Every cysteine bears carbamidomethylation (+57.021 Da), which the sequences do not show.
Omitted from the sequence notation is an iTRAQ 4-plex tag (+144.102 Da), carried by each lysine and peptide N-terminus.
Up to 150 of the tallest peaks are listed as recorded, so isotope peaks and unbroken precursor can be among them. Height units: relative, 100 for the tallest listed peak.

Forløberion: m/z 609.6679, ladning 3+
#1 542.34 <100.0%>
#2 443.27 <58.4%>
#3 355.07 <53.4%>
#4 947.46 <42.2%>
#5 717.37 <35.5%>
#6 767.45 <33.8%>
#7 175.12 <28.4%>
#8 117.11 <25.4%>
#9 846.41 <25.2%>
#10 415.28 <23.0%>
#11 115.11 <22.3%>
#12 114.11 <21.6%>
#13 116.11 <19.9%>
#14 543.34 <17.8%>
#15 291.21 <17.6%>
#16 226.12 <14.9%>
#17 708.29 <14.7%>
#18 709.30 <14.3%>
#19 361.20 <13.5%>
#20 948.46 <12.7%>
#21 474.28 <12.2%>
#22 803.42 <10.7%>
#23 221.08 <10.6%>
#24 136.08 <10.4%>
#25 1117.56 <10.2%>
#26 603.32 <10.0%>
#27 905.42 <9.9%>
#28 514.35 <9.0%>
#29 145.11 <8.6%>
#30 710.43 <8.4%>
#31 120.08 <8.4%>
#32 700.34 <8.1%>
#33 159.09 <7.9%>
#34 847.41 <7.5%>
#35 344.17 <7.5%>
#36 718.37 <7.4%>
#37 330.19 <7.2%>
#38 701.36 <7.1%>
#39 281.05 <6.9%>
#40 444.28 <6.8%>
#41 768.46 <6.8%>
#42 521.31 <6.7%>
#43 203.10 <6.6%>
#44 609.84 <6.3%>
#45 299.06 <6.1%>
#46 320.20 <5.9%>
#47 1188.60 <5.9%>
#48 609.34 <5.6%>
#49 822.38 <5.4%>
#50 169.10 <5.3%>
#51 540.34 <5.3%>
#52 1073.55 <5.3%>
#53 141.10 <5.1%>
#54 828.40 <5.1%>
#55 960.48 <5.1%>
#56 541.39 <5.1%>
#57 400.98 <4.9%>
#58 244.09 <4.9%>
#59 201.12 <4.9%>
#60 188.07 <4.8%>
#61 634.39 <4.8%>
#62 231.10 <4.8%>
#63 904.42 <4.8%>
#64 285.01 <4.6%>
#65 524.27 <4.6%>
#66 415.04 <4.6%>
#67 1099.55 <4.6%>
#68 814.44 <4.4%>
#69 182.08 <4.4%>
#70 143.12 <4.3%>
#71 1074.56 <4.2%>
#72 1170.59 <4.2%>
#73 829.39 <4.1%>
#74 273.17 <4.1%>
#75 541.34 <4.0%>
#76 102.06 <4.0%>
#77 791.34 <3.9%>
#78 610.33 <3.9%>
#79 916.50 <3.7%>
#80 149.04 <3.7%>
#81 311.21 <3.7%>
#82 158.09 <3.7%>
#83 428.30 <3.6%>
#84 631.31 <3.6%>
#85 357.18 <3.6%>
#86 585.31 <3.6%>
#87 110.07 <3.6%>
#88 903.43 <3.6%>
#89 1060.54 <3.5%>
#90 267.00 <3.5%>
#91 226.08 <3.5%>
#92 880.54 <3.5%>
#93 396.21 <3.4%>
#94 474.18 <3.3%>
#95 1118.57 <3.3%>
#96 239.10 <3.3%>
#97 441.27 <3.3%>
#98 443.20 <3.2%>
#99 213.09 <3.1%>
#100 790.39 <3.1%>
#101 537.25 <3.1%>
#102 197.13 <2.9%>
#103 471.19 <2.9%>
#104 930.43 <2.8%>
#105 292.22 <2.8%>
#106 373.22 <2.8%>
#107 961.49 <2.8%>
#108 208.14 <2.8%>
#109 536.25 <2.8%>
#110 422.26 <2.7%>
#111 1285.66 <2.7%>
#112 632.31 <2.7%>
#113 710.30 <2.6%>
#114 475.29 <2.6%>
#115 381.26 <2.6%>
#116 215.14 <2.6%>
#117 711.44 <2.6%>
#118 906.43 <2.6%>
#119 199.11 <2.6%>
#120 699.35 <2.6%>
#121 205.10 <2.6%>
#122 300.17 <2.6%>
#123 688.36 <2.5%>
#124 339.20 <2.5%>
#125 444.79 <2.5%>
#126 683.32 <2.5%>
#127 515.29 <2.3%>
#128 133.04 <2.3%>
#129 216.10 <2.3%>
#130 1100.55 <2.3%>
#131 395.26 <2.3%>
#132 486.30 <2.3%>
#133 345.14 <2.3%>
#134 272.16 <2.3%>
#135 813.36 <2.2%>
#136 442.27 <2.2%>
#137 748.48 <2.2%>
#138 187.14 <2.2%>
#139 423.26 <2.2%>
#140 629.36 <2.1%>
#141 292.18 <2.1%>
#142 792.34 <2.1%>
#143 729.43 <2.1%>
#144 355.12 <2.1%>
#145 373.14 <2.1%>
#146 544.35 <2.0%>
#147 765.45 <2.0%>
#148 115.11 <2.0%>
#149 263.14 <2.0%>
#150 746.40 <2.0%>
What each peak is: 175.12 y1 | 361.20 y2 | 474.28 y3 | 603.32 y4 | 717.37 y5 | 846.41 y6 | 947.46 y7 | 1060.54 y8 | 1117.56 y9 | 1188.60 y10 | 1285.66 y11 | 273.17 b1 | 330.19 b2 | 443.27 b3 | 542.34 b4 | 710.43 b6 | 767.45 b7 | 880.54 b8 | 158.09 y1-NH3 | 344.17 y2-NH3 | 585.31 y4-H2O | 699.35 y5-H2O | 700.34 y5-NH3 | 828.40 y6-H2O | 829.39 y6-NH3 | 930.43 y7-NH3 | 1099.55 y9-H2O | 1170.59 y10-H2O | 415.28 a3 | 514.35 a4 | 141.10 internal PA-CO | 169.10 internal PA | 187.14 internal LT-CO | 197.13 internal VP | 203.10 internal TE-CO | 213.09 internal TE-H2O | 215.14 internal LT | 216.10 internal EN-CO | 226.08 internal EN-H2O | 226.12 internal PAG | 231.10 internal TE | 244.09 internal EN | 272.16 internal GLT | 300.17 internal LW | 339.20 internal PAGL | 345.14 internal TEN | 355.12 internal ENE-H2O | 357.18 internal NEL | 373.14 internal ENE | 474.18 internal TENE | 102.06 imm. E | 159.09 imm. W | 145.11 tag ion | 114.11 tag reporter | 115.11 tag reporter | 115.11 tag reporter | 116.11 tag reporter | 117.11 tag reporter | 444.28 b3 13C | 475.29 y3 13C | 543.34 b4 13C | 544.35 b4 13C2 | 711.44 b6 13C | 718.37 y5 13C | 768.46 b7 13C | 847.41 y6 13C | 948.46 y7 13C | 1118.57 y9 13C
Hits:
1. QGIVPAGLTENELWR: 99%
Modified residues: only the fixed ones
Precursor mass error: +0.6 ppm
Explained intensity: 64%
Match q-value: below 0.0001
Protein match: Sideroflexin-1 (Sfxn1, Q99JR1)
Organism: Mus musculus
Measured neutral mass: 1825.982 Da
Order not shown by the fragments: none

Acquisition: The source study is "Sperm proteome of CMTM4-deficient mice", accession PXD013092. The sample material stems from Mus musculus. Sample details: material: sperm; itraq mix: Cmtm4 knockout and wild type. The enzyme used for digestion was trypsin. The instrument in this experiment was Q Exactive.